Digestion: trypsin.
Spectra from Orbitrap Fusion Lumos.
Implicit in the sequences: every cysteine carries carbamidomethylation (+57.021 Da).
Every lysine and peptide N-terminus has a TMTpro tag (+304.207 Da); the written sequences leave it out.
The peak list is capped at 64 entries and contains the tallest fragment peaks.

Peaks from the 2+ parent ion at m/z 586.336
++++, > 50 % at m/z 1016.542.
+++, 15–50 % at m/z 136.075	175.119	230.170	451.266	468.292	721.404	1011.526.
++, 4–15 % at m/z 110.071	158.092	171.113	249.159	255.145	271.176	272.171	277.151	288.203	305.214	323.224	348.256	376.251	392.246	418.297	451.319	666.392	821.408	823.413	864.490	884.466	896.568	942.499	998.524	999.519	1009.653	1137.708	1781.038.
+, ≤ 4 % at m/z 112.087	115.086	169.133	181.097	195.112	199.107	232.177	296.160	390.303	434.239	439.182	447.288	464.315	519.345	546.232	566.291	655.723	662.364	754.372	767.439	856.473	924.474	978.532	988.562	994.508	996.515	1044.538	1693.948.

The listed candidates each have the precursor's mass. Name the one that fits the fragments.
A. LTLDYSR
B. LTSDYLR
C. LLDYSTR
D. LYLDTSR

Answer: B

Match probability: 99%
Ions assigned: 175.12 -> y1, 288.20 -> y2, 451.27 -> y3, 566.29 -> y4, 754.37 -> y6, 418.30 -> b1, 519.35 -> b2, 721.40 -> b4, 884.47 -> b5, 158.09 -> y1-NH3, 271.18 -> y2-NH3, 434.24 -> y3-NH3, 390.30 -> a1, 856.47 -> a5, 112.09 -> imm(R-NH3), 136.08 -> imm(Y), 305.21 -> intact tag